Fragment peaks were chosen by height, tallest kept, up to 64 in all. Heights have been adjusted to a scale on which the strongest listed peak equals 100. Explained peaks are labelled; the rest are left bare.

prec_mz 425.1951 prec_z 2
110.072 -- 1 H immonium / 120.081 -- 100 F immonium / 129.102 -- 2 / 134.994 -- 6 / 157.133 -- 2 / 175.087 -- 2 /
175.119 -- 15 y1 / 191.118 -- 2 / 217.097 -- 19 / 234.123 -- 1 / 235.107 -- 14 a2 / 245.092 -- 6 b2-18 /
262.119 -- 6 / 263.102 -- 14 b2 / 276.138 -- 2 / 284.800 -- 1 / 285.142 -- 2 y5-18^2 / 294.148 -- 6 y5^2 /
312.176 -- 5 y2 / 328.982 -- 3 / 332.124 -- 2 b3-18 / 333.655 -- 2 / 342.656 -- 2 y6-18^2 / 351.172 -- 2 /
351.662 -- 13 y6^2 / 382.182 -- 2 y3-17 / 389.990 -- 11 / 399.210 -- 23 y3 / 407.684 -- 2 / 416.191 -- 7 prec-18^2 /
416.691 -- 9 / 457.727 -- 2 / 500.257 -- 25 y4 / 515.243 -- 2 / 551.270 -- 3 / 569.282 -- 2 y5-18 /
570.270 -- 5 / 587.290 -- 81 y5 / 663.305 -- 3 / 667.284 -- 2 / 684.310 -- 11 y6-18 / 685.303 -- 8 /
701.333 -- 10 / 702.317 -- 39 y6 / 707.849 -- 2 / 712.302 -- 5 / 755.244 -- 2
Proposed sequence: FN[Deamidated]STSHR
Certainty: high
Formula: C35H52N12O13
Calculated mass: 848.3777 Da
Precursor mass error: -2.4 ppm
Order not fixed by the main ion series: none

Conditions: Sample species: Homo sapiens. Fragmentation was carried out by HCD.